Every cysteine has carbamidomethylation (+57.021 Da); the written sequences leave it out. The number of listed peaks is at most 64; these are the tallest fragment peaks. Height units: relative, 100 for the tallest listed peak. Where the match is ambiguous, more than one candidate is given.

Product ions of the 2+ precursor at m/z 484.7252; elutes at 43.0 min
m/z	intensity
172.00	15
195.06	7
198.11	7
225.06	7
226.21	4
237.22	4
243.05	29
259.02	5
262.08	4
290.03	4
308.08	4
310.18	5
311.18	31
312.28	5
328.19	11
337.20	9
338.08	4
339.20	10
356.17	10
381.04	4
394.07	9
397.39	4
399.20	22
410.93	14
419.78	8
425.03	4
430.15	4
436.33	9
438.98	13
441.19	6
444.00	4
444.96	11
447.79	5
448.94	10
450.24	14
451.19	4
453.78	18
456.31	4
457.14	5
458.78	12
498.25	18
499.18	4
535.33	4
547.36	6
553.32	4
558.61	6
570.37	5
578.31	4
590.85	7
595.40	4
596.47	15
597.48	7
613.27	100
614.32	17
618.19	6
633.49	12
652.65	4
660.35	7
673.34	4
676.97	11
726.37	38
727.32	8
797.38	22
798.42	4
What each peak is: 262.08 -> y2 +NE | 399.20 -> y3 +H | 498.25 -> y4 +V | 613.27 -> y5 +D | 726.37 -> y6 +I | 797.38 -> y7 +A | 172.00 -> b2 +GN | 243.05 -> b3 +A | 356.17 -> b4 +I | 570.37 -> b6 +DV | 225.06 -> b3-H2O | 339.20 -> b4-NH3 | 553.32 -> b6-NH3 | 328.19 -> a4 | 499.18 -> y4 iso1 | 614.32 -> y5 iso1 | 727.32 -> y6 iso1 | 798.42 -> y7 iso1
Matches:
  GNAIDVHNE (confident, 99%)
Modified residues: none
Molecular formula: C39H61N13O16
Calculated mass: 967.4359 Da
Error: -0.1 ppm
Cleavages seen: 6 of 8
Protein: Glyceraldehyde-3-phosphate dehydrogenase 1 (tdh1, P78958)
Observed mass: 967.436 Da
Residues whose order the peaks leave open: G1-N2, N8-E9

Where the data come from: The specimen is from Schizosaccharomyces pombe OY26. Experimental condition: strain: oy26; material: whole cell lysate; extract: in-gel digest with GluC. The protease here was Glu-C. MS2 spectra: CID, acquired on LTQ Orbitrap Elite. Fragment tolerance: 0.5 m/z.